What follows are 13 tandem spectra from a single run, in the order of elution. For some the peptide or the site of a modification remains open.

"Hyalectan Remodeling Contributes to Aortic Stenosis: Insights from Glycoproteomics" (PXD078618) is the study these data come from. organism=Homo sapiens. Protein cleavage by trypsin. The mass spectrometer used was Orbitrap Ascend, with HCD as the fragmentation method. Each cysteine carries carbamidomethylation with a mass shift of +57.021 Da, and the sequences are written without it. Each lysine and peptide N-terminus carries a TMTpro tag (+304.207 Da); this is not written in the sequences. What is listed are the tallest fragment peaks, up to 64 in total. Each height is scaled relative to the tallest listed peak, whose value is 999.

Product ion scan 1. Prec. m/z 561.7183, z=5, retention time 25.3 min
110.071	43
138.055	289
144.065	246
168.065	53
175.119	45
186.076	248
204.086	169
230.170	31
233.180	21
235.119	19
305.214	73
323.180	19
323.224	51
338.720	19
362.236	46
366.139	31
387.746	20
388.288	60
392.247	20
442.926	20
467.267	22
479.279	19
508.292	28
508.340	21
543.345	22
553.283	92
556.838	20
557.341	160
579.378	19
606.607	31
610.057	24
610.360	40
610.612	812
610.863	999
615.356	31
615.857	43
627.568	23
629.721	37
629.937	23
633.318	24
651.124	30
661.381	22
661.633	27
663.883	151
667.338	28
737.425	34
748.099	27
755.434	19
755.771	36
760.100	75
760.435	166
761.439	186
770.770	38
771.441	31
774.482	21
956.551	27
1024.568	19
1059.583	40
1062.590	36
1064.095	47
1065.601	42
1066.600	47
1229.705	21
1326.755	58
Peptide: SSTTKPPFKPHGSR with O-linked sugar of composition HexNAc1Hex1 (+365.132 Da); the site is not settled
Est. probability: 90%
Runners-up: -
Peaks accounted for: [(110.071, "H immonium"), (138.055, "ox HexNAc fragment"), (144.065, "ox HexNAc fragment"), (168.065, "ox HexNAc-2H2O"), (175.119, "y1"), (186.076, "ox HexNAc-H2O"), (204.086, "ox HexNAc"), (235.119, "int. PH"), (305.214, "tag ion"), (366.139, "ox HexHexNAc"), (392.247, "b1"), (442.926, "y9+++"), (479.279, "b2"), (553.283, "y5"), (557.341, "b5++"), (610.612, "Y0++++"), (610.863, "Y0++++ isotope"), (615.356, "y8++"), (615.857, "y8++ isotope"), (629.721, "b9+++"), (661.381, "Y1++++"), (661.633, "Y1++++ isotope"), (663.883, "y9++"), (755.771, "b13+++"), (774.482, "int. KPPF"), (1229.705, "y8"), (1326.755, "y9")]

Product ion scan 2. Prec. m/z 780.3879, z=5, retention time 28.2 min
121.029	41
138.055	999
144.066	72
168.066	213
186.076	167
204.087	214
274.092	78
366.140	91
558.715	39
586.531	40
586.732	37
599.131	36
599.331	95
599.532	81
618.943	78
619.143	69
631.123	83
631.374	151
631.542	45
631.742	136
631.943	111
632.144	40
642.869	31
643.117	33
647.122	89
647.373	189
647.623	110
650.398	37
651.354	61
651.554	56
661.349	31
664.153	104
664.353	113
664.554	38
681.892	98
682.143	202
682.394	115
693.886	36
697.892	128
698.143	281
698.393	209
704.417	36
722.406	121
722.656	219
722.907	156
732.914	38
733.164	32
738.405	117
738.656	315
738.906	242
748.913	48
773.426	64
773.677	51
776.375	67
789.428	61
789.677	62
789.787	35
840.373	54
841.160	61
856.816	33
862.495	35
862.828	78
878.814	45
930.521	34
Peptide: not identified

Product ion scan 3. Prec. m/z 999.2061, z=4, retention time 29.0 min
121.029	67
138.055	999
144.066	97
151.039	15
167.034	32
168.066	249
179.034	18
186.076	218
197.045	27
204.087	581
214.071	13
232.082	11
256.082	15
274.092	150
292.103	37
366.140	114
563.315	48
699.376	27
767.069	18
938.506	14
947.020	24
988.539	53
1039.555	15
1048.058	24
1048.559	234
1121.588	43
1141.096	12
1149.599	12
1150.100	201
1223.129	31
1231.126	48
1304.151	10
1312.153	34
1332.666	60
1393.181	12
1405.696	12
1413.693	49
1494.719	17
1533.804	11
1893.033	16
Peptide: no reliable match

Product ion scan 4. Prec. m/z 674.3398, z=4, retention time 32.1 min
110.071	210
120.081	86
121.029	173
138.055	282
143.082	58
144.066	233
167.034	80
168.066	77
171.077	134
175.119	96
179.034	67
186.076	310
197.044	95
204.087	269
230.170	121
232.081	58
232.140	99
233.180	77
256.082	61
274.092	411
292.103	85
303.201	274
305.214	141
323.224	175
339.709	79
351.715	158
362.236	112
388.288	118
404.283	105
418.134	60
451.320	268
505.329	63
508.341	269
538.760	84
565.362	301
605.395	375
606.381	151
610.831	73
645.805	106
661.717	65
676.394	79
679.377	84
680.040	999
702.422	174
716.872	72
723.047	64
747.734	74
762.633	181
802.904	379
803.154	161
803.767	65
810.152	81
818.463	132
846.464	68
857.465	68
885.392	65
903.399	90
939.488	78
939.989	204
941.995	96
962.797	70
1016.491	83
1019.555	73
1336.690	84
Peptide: VTTPDTSTTQHNK + O-linked sugar of composition HexNAc1Hex1NeuAc1 (+656.228 Da) (site open)
Est. probability: 90%
Runners-up: -
Peaks accounted for: [(110.071, "H immonium"), (138.055, "ox HexNAc fragment"), (144.066, "ox HexNAc fragment"), (168.066, "ox HexNAc-2H2O"), (186.076, "ox HexNAc-H2O"), (204.087, "ox HexNAc"), (274.092, "ox NeuAc-H2O"), (292.103, "ox NeuAc"), (305.214, "tag ion"), (351.715, "y3++"), (404.283, "b1"), (451.320, "y1"), (505.329, "b2"), (565.362, "y2"), (606.381, "b3"), (610.831, "y8++"), (680.040, "Y0+++"), (702.422, "y3"), (716.872, "y10++"), (747.734, "Y1+++"), (818.463, "b5"), (1019.555, "Y0++"), (1336.690, "b10")]

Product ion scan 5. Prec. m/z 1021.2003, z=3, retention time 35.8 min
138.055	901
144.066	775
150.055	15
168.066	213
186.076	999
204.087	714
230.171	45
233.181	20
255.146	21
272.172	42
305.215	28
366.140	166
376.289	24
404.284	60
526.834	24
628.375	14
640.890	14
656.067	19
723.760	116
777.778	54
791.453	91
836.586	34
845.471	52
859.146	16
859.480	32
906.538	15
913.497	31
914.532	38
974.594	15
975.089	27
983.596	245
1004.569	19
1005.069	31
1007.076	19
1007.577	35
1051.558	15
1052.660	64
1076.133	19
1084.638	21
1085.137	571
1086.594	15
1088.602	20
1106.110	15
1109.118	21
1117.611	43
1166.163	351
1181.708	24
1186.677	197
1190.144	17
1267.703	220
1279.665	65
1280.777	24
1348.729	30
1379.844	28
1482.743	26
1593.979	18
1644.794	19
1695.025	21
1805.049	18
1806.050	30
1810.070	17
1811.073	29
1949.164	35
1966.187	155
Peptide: VKTDEVVTLTPR, carrying O-linked sugar of composition HexNAc3Hex3 (+1095.397 Da) at an undetermined site
Est. probability: 90%
Runners-up: -
Peaks accounted for: [(138.055, "ox HexNAc fragment"), (144.066, "ox HexNAc fragment"), (168.066, "ox HexNAc-2H2O"), (186.076, "ox HexNAc-H2O"), (204.087, "ox HexNAc"), (255.146, "y2-NH3"), (272.172, "y2"), (305.215, "tag ion"), (366.140, "ox HexHexNAc"), (376.289, "a1"), (404.284, "b1"), (526.834, "b4++"), (640.890, "b6++"), (656.067, "Y0+++"), (723.760, "Y1+++"), (836.586, "b2"), (914.532, "y8"), (983.596, "Y0++"), (1052.660, "b4"), (1085.137, "Y1++"), (1181.708, "b5"), (1280.777, "b6"), (1379.844, "b7"), (1593.979, "b9"), (1695.025, "b10"), (1966.187, "Y0")]

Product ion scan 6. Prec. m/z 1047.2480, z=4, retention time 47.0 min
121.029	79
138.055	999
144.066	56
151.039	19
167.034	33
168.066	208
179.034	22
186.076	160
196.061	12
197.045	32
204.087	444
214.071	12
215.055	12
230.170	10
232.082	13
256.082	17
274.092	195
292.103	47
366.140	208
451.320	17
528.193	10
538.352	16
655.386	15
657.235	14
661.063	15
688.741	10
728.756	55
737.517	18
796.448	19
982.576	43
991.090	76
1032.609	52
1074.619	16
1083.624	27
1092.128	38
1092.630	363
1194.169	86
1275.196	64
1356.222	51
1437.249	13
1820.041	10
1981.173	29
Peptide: KTLFCN(+2204.77)ASK
Est. probability: 90%
Runners-up: -
Modified residues: an N-glycan of composition HexNAc4Hex5NeuAc2 on N6; Explained intensity: 87%; Bond coverage: 3 of 8; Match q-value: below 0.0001; Protein match: C4b-binding protein beta chain (C4BPB, P20851); Residues the ladder does not order: T2-A7
Peaks accounted for: [(138.055, "ox HexNAc fragment"), (144.066, "ox HexNAc fragment"), (168.066, "ox HexNAc-2H2O"), (186.076, "ox HexNAc-H2O"), (204.087, "ox HexNAc"), (274.092, "ox NeuAc-H2O"), (292.103, "ox NeuAc"), (366.140, "ox HexHexNAc"), (451.320, "y1"), (528.193, "ox Hex2HexNAc"), (538.352, "y2"), (657.235, "ox HexHexNAcNeuAc"), (661.063, "Y0+++"), (728.756, "Y1+++"), (737.517, "b1"), (796.448, "Y2+++"), (991.090, "Y0++"), (1092.630, "Y1++"), (1194.169, "Y2++"), (1275.196, "Y3++"), (1356.222, "Y4++"), (1437.249, "Y5++"), (1981.173, "Y0")]

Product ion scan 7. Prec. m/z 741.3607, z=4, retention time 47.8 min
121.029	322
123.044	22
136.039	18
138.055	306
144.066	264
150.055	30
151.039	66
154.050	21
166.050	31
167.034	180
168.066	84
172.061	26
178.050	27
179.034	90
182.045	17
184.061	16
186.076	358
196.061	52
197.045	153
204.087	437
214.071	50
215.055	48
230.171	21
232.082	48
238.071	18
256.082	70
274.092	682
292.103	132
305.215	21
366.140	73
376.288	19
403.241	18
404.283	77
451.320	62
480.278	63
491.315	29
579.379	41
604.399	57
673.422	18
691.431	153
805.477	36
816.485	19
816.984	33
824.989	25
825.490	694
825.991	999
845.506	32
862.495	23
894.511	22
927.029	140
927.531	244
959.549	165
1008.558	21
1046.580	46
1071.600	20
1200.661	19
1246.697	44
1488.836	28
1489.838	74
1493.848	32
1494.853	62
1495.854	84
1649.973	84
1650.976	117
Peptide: VSLSPGPEQK plus O-linked sugar of composition HexNAc2Hex2NeuAc2 (+1312.455 Da), site not determined
Est. probability: 90%
Runners-up: -
Peaks accounted for: [(138.055, "ox HexNAc fragment"), (144.066, "ox HexNAc fragment"), (168.066, "ox HexNAc-2H2O"), (186.076, "ox HexNAc-H2O"), (204.087, "ox HexNAc"), (274.092, "ox NeuAc-H2O"), (292.103, "ox NeuAc"), (305.215, "tag ion"), (366.140, "ox HexHexNAc"), (376.288, "a1"), (403.241, "y4++"), (404.283, "b1"), (451.320, "y1"), (480.278, "y6++"), (491.315, "b2"), (579.379, "y2"), (604.399, "b3"), (673.422, "b4-H2O"), (691.431, "b4"), (805.477, "y4"), (825.490, "Y0++"), (825.991, "Y0++ isotope"), (845.506, "b6"), (862.495, "y5"), (927.029, "Y1++"), (927.531, "Y1++ isotope"), (959.549, "y6"), (1046.580, "y7"), (1071.600, "b8"), (1246.697, "y9"), (1649.973, "Y0"), (1650.976, "Y0 isotope")]

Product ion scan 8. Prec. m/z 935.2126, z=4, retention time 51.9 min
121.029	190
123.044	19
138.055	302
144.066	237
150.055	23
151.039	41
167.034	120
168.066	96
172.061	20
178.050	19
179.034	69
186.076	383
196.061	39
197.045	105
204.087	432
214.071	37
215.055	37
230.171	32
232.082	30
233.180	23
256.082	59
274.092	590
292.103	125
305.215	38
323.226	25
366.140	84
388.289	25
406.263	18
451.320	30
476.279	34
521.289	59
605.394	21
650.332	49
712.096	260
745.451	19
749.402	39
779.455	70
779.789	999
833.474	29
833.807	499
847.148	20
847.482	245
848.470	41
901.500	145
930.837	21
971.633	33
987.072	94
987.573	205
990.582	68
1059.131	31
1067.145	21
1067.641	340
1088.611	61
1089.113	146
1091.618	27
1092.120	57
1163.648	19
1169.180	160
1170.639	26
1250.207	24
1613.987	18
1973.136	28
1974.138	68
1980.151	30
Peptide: TDEVVTLTPRIGPK with O-linked sugar of composition HexNAc2Hex2NeuAc3 (+1603.551 Da) (unlocalised)
Est. probability: 90%
Runners-up: -
Peaks accounted for: [(138.055, "ox HexNAc fragment"), (144.066, "ox HexNAc fragment"), (168.066, "ox HexNAc-2H2O"), (186.076, "ox HexNAc-H2O"), (204.087, "ox HexNAc"), (274.092, "ox NeuAc-H2O"), (292.103, "ox NeuAc"), (305.215, "tag ion"), (366.140, "ox HexHexNAc"), (406.263, "b1"), (451.320, "y1"), (521.289, "b2"), (605.394, "y3"), (650.332, "b3"), (712.096, "Y0+++"), (749.402, "b4"), (779.789, "Y1+++"), (833.474, "b13-H2O++"), (848.470, "b5"), (971.633, "y6"), (1067.641, "Y0++"), (1163.648, "b8"), (1169.180, "Y1++"), (1613.987, "y12")]

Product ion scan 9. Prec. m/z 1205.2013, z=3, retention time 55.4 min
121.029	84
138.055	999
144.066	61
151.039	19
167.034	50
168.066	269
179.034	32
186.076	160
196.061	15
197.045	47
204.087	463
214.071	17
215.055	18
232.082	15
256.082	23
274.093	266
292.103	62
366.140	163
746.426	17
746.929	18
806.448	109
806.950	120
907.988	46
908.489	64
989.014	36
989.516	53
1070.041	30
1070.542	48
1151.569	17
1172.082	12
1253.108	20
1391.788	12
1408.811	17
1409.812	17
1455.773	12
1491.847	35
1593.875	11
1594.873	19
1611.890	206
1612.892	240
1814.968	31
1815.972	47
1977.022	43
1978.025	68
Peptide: no peptide assigned

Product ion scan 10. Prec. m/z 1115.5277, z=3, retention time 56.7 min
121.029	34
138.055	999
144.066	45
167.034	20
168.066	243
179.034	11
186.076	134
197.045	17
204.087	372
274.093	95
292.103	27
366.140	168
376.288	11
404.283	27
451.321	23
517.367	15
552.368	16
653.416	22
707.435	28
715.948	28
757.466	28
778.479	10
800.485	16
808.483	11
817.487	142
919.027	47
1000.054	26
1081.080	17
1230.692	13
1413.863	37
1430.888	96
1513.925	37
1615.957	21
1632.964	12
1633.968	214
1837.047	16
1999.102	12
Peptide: VLN(+1913.68)FTTK
Est. probability: 90%
Runners-up: -
Modified residues: an N-glycan of composition HexNAc4Hex5NeuAc1 on N3; Explained intensity: 91%; Bond coverage: 6 of 6; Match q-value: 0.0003; Protein match: Complement component C6 (C6, P13671); Residues the ladder does not order: none
Peaks accounted for: [(138.055, "ox HexNAc fragment"), (144.066, "ox HexNAc fragment"), (168.066, "ox HexNAc-2H2O"), (186.076, "ox HexNAc-H2O"), (204.087, "ox HexNAc"), (274.093, "ox NeuAc-H2O"), (292.103, "ox NeuAc"), (366.140, "ox HexHexNAc"), (376.288, "a1"), (404.283, "b1"), (451.321, "y1"), (517.367, "b2"), (552.368, "y2"), (653.416, "y3"), (715.948, "Y0++"), (778.479, "b4"), (800.485, "y4"), (817.487, "Y1++"), (919.027, "Y2++"), (1000.054, "Y3++"), (1081.080, "Y4++"), (1430.888, "Y0"), (1633.968, "Y1"), (1837.047, "Y2"), (1999.102, "Y3")]

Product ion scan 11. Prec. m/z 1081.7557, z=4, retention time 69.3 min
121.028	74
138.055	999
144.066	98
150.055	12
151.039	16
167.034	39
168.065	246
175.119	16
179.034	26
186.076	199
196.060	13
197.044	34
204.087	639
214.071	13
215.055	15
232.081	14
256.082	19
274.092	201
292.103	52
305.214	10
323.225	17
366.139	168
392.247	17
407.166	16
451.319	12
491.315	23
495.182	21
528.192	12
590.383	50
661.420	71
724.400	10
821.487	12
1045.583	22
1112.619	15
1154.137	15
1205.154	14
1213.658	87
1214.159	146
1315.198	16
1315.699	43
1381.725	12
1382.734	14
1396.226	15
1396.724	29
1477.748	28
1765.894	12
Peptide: SVVAPATDGGLNLTSTFLR carrying about 2101 Da of N-glycan of unsettled composition
Est. probability: 90%
Runners-up: -
Peaks accounted for: [(138.055, "ox HexNAc fragment"), (144.066, "ox HexNAc fragment"), (168.065, "ox HexNAc-2H2O"), (175.119, "y1"), (186.076, "ox HexNAc-H2O"), (204.087, "ox HexNAc"), (274.092, "ox NeuAc-H2O"), (292.103, "ox NeuAc"), (305.214, "tag ion"), (366.139, "ox HexHexNAc"), (392.247, "b1"), (491.315, "b2"), (528.192, "ox Hex2HexNAc"), (590.383, "b3"), (661.420, "b4"), (724.400, "y6"), (1045.583, "b8"), (1213.658, "Y1++"), (1214.159, "Y1++ isotope"), (1315.198, "Y2++"), (1315.699, "Y2++ isotope"), (1396.226, "Y3++"), (1396.724, "Y3++ isotope")]

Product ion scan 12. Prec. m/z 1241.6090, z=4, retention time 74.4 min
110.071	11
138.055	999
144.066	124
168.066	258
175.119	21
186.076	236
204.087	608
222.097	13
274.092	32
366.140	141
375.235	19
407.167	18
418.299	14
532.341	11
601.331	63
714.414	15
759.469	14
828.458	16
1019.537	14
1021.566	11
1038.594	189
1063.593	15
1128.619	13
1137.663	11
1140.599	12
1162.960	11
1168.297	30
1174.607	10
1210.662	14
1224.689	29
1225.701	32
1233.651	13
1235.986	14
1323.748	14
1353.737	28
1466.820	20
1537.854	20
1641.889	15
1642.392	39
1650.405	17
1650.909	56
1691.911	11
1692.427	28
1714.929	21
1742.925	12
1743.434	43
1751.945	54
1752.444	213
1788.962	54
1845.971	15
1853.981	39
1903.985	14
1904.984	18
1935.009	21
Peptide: LNN(+1663.61)LTFLYLDHNALESVPLNLPESLR
Est. probability: 90%
Runners-up: -
Modified residues: an N-glycan of composition HexNAc5Hex4 on N3; Explained intensity: 89%; Bond coverage: 16 of 25; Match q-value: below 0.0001; Protein match: Mimecan (OGN, P20774); Residues the ladder does not order: N3-L4, T5-L9, H11-N12, P18-L19, P22-E23, S24-L25
Peaks accounted for: [(110.071, "H immonium"), (138.055, "ox HexNAc fragment"), (144.066, "ox HexNAc fragment"), (168.066, "ox HexNAc-2H2O"), (175.119, "y1"), (186.076, "ox HexNAc-H2O"), (204.087, "ox HexNAc"), (366.140, "ox HexHexNAc"), (375.235, "y3"), (418.299, "b1"), (532.341, "b2"), (601.331, "y5"), (714.414, "y6"), (759.469, "b4"), (828.458, "y7"), (1021.566, "y9-NH3"), (1038.594, "y9"), (1137.663, "y10"), (1168.297, "Y1+++"), (1224.689, "y11"), (1225.701, "y11 isotope"), (1235.986, "Y2+++"), (1353.737, "y12"), (1466.820, "y13"), (1537.854, "y14"), (1650.405, "Y0++"), (1650.909, "Y0++ isotope"), (1751.945, "Y1++"), (1752.444, "Y1++ isotope"), (1788.962, "y16"), (1903.985, "y17"), (1904.984, "y17 isotope")]

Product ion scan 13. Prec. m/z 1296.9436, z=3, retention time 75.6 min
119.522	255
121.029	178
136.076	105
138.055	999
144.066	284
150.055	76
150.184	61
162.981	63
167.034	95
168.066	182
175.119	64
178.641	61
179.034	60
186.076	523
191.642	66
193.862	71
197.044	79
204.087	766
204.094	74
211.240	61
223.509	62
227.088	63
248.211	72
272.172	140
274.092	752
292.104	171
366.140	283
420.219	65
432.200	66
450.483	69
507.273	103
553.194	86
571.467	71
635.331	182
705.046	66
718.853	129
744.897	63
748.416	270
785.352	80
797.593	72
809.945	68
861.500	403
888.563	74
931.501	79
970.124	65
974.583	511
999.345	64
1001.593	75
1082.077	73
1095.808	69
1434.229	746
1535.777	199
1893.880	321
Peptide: unassigned